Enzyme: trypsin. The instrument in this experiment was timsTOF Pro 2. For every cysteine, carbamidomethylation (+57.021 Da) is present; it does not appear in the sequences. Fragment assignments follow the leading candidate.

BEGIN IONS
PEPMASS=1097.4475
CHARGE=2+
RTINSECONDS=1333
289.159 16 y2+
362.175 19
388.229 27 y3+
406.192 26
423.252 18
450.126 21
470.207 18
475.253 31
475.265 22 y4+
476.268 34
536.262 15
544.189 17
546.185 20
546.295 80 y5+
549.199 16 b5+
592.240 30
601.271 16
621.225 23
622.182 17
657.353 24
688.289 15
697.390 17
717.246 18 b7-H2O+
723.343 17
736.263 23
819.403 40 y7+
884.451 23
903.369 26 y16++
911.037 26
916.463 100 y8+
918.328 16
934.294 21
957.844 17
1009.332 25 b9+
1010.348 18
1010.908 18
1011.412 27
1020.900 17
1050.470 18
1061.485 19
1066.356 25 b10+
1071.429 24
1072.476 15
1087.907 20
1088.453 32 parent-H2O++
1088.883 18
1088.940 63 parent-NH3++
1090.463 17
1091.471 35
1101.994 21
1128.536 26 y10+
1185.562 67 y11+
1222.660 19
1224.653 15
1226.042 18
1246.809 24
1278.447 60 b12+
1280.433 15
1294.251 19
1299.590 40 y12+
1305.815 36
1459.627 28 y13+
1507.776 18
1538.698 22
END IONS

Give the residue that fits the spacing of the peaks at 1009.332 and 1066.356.
Gap: 57.024 | Match: glycine (G) | Residue mass: 57.021

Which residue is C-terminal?
R = arginine.

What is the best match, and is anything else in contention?
SSDVCADCNGPDPSWASVNR - 99%

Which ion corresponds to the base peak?
The peak at m/z 916.463 is assigned to y8+, which represents the last 8 residues (PSWASVNR), charge 1+.

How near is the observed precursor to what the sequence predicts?
Theoretical m/z 1097.4498; mass error -2.1 ppm.

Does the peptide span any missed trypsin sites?
No, none.